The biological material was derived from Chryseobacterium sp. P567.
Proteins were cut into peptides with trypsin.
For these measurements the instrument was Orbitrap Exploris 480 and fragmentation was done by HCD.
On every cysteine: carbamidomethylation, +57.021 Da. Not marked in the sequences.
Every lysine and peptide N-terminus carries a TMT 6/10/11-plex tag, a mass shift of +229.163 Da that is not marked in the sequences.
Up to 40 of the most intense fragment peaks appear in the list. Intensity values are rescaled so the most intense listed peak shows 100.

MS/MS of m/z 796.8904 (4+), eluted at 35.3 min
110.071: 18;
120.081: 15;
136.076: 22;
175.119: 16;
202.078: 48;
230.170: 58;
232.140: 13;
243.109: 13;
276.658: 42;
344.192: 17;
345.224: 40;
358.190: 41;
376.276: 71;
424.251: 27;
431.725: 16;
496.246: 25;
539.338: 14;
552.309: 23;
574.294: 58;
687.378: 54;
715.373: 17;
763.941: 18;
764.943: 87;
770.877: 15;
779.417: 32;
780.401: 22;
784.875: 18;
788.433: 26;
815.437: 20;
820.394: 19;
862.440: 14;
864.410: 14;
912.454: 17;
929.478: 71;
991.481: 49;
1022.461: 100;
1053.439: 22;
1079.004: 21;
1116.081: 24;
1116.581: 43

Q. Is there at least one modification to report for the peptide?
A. Nope.

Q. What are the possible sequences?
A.
  GHQYFEPTQGGHASAMDLVNQINDLGR 99%

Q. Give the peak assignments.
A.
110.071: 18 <immonium H>;
120.081: 15 <immonium F>;
136.076: 22 <immonium Y>;
175.119: 16 <y1>;
202.078: 48 <?>;
230.170: 58 <tag ion>;
232.140: 13 <y2>;
243.109: 13 <int NQ>;
276.658: 42 <b3(2+)>;
344.192: 17 <y6(2+)>;
345.224: 40 <y3>;
358.190: 41 <b4(2+)>;
376.276: 71 <?>;
424.251: 27 <b2>;
431.725: 16 <b5(2+)>;
496.246: 25 <b6(2+)>;
539.338: 14 <?>;
552.309: 23 <b3>;
574.294: 58 <y5>;
687.378: 54 <y6>;
715.373: 17 <b4>;
763.941: 18 <?>;
764.943: 87 <?>;
770.877: 15 <?>;
779.417: 32 <?>;
780.401: 22 <?>;
784.875: 18 <b12(2+)>;
788.433: 26 <?>;
815.437: 20 <y7>;
820.394: 19 <b13(2+)>;
862.440: 14 <b5>;
864.410: 14 <?>;
912.454: 17 <y8-NH3>;
929.478: 71 <y8>;
991.481: 49 <b6>;
1022.461: 100 <b17(2+)>;
1053.439: 22 <?>;
1079.004: 21 <b18(2+)>;
1116.081: 24 <?>;
1116.581: 43 <?>